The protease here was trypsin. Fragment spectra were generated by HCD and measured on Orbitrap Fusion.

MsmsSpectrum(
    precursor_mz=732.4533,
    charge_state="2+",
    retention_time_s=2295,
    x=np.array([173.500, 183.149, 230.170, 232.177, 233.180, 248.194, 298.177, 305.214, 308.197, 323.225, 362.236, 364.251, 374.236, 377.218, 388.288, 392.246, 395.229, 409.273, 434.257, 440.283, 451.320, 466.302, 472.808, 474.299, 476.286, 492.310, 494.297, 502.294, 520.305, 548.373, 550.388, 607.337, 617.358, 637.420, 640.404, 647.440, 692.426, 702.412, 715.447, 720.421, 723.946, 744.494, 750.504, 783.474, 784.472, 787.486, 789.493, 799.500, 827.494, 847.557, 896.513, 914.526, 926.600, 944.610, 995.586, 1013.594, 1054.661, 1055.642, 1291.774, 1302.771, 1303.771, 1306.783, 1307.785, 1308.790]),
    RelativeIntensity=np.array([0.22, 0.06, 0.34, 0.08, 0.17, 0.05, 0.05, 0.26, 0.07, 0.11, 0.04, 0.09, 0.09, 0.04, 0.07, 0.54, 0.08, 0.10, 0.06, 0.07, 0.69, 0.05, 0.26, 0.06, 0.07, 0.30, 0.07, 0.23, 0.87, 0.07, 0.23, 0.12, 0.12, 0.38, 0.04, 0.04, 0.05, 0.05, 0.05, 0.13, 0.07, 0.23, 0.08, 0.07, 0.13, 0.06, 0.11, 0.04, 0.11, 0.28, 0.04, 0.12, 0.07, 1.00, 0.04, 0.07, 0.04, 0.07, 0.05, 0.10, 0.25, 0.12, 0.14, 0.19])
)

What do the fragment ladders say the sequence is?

Since the precursor at m/z 732.4533 has charge 2+, its neutral mass is 1462.892 Da.

Start at 19.018 (water plus a proton) and follow the y series from the C-terminus:
y1 451.320: +432.302 = K(+304.21)
y2 550.388: +99.068 = V
y3 637.420: +87.032 = S
y4 750.504: +113.084 = L/I
y5 847.557: +97.053 = P
y6 944.610: +97.053 = P
From the last y ion up to MH+: 519.29 = a mass that would fit N + T, or Q + S, after taking off the terminal +304.21

b series (read from the N-terminus; start 1.007, a proton):
b1 392.246: +391.239 = S with the terminal +304.21
b2 520.305: +128.059 = Q
b3 617.358: +97.053 = P
b5 827.494: +210.136 = a mass that would fit L/I + P
b6 914.526: +87.032 = S
b7 1013.594: +99.068 = V
From the last b ion to the whole peptide (MH+, less water): 432.29 = K(+304.21)

Peptide matched to the spectrum: [TMTpro]-SQPPLSVK[TMTpro], computed mass 1462.900 Da. Caveat: nothing in these steps tells L from I.

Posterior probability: 99%
Annotated peaks: 298.18 (int. PLS); 305.21 (tag ion); 308.20 (int. PPL); 364.25 (a1); 392.25 (b1); 395.23 (int. PPLS); 451.32 (y1); 472.81 (y6(2+)); 492.31 (a2); 494.30 (int. PPLSV); 502.29 (b2-H2O); 520.31 (b2); 550.39 (y2); 617.36 (b3); 637.42 (y3); 723.95 (parent-NH3(2+)); 750.50 (y4); 799.50 (a5); 827.49 (b5); 847.56 (y5); 896.51 (b6-H2O); 914.53 (b6); 926.60 (y6-H2O); 944.61 (y6); 995.59 (b7-H2O); 1013.59 (b7); 1054.66 (y7-H2O); 1055.64 (y7-NH3)